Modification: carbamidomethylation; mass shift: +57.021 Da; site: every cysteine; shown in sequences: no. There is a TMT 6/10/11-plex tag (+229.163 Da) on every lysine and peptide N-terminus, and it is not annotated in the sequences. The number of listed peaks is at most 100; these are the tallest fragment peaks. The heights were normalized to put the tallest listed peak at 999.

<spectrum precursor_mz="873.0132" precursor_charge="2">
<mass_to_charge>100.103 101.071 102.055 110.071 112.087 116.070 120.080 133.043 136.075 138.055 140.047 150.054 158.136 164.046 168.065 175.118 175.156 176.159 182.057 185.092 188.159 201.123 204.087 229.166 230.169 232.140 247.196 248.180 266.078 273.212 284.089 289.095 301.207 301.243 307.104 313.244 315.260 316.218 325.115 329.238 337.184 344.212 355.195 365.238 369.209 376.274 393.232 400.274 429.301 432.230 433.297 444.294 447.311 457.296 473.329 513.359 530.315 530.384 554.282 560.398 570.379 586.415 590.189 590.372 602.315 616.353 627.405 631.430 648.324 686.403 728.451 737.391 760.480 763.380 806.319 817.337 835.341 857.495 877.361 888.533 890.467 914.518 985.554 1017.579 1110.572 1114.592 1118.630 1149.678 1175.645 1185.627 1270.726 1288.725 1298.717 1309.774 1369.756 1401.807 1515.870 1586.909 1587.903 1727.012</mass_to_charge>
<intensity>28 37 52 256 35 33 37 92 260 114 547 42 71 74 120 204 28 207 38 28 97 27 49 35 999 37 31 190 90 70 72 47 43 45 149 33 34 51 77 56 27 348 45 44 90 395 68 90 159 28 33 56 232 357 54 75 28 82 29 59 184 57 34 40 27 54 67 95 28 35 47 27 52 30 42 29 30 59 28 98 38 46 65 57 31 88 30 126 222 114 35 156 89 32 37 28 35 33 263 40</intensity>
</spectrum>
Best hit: NIIGTEGAEAIAK (firm, 99%)
Elemental formula: C71[13C]8H135N17[15N]2O24
Theoretical neutral mass: 1744.0136 Da
Explained intensity: 45%
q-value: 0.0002
Observed mass: 1744.012 Da
Assignments: [(376.274, "y1 +K"), (447.311, "y2 +A"), (560.398, "y3 +I"), (631.430, "y4 +A"), (760.480, "y5 +E"), (888.533, "y7 +GA"), (1017.579, "y8 +E"), (1118.630, "y9 +T"), (1175.645, "y10 +G"), (1288.725, "y11 +I"), (1401.807, "y12 +I"), (344.212, "b1 +N"), (457.296, "b2 +I"), (570.379, "b3 +I"), (627.405, "b4 +G"), (728.451, "b5 +T"), (857.495, "b6 +E"), (914.518, "b7 +G"), (985.554, "b8 +A"), (1114.592, "b9 +E"), (1185.627, "b10 +A"), (1298.717, "b11 +I"), (1369.756, "b12 +A"), (1270.726, "y11-H2O"), (316.218, "a1"), (429.301, "a2"), (102.055, "E immonium"), (230.169, "tag ion")]

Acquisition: Taxonomy: Nematostella vectensis. Sample conditions: material: decellularized mesoglea (extracellular matrix). The proteins were cleaved with trypsin. Acquisition instrument: Q Exactive.